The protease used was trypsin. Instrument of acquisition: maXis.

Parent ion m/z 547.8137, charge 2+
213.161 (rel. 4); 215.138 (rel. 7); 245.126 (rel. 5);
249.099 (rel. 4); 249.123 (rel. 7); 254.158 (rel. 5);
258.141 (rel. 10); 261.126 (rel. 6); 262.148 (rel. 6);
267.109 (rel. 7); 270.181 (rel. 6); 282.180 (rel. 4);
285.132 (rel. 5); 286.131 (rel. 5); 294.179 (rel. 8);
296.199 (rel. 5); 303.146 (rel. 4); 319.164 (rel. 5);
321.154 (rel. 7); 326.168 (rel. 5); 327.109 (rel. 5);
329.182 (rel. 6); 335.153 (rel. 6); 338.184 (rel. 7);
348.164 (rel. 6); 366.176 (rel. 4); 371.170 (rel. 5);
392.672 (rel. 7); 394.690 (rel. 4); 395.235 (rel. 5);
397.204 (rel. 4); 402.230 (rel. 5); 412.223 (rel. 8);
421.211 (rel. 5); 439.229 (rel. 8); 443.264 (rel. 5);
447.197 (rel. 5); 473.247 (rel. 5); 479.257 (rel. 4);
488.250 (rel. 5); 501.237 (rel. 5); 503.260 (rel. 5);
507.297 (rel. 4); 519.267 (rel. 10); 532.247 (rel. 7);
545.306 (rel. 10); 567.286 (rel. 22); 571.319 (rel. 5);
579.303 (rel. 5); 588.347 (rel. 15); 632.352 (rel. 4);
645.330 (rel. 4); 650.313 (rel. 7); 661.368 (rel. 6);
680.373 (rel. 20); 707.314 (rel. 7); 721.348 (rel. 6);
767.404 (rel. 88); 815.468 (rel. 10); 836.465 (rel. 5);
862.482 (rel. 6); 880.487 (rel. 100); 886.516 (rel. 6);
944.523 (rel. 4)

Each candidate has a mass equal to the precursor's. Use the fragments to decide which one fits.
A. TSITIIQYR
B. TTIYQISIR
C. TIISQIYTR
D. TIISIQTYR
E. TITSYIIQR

Candidate D, TIISIQTYR.

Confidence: 99%
Marked peaks: b2 (215.138), y2-NH3 (321.154), int. SIQ (329.182), y2 (338.184), y3 (439.229), y4 (567.286), y5 (680.373), y6 (767.404), y7-H2O (862.482), y7 (880.487)